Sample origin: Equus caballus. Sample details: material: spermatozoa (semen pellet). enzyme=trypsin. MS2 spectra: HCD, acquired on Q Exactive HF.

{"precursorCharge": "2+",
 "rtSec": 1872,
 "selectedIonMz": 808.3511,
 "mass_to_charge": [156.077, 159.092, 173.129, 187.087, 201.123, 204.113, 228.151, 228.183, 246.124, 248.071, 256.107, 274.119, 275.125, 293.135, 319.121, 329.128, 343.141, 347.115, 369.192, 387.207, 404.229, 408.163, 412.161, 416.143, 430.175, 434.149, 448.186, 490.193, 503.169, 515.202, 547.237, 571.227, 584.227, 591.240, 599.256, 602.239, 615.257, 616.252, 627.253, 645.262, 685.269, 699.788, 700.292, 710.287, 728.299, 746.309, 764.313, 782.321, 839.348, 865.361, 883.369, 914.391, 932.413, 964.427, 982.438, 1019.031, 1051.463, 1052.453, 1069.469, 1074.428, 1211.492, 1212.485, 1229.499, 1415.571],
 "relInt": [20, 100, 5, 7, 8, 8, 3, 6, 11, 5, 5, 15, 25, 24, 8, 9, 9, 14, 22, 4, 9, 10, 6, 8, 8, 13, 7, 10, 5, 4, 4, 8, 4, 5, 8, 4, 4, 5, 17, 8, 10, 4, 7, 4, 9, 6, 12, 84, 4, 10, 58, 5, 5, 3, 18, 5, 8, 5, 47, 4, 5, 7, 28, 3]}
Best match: ISWC(cam)SVTPNYDHH (99%)
PTMs: carbamidomethylation on C4
Chemical formula: C71H98N20O22S
Theoretical neutral mass: 1614.6885 Da
Mass error: -0.5 ppm
Explained intensity: 80%
Peptide ends: one end was not made by the enzyme
Annotation: 156.077: y1; 159.092: imm W; 173.129: a2; 201.123: b2; 246.124: int SW-CO; 248.071: int C(cam)S; 256.107: int SW-H2O; 274.119: int SW; 275.125: y2-H2O; 293.135: y2; 319.121: int WC(cam)-CO; 347.115: int WC(cam); 369.192: b3-H2O; 387.207: b3; 408.163: y3; 434.149: int SWC(cam); 448.186: int C(cam)SVT; 490.193: int PNYD; 547.237: b4; 571.227: y4; 615.257: y10++; 616.252: b5-H2O; 627.253: int PNYDH; 685.269: y5; 764.313: y6-H2O; 782.321: y6; 865.361: y7-H2O; 883.369: y7; 964.427: y8-H2O; 982.438: y8; 1051.463: y9-H2O; 1052.453: y9-NH3; 1069.469: y9; 1211.492: y10-H2O; 1212.485: y10-NH3; 1229.499: y10; 1415.571: y11